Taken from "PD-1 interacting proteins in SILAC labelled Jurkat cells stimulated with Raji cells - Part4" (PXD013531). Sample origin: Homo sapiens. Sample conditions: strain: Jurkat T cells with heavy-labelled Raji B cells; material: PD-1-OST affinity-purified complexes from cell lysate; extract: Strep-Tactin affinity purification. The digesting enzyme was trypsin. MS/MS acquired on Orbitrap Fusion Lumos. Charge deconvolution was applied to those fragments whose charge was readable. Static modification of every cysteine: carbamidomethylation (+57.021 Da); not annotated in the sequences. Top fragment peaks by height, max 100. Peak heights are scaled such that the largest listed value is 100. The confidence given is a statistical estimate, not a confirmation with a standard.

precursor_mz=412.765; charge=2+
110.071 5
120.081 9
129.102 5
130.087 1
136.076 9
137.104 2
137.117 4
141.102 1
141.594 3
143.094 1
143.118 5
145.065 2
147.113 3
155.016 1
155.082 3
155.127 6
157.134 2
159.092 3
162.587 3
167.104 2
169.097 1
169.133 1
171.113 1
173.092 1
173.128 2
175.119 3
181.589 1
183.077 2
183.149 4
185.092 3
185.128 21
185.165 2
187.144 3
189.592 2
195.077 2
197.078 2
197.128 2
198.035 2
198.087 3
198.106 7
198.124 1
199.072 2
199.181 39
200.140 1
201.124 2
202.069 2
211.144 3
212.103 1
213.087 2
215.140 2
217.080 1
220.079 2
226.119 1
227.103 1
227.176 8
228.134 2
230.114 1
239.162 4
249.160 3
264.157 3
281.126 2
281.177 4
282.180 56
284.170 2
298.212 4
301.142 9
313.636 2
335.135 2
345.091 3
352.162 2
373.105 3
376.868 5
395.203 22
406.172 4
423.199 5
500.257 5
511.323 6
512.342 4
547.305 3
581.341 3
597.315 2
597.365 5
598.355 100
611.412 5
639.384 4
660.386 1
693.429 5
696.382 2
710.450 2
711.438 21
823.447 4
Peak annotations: y1 185.128, y2 298.212, y4 511.323, y5 598.355, y6 711.438, b2 227.176, y6-H2O 693.429, a2 199.181
Leading candidate: LLSVNIR[Label:13C(6)15N(4)]
Posterior probability: 98%
Elemental formula: C30[13C]6H67N7[15N]4O10 | Cleavages seen: 5 of 6 | Neutral mass: 823.515 Da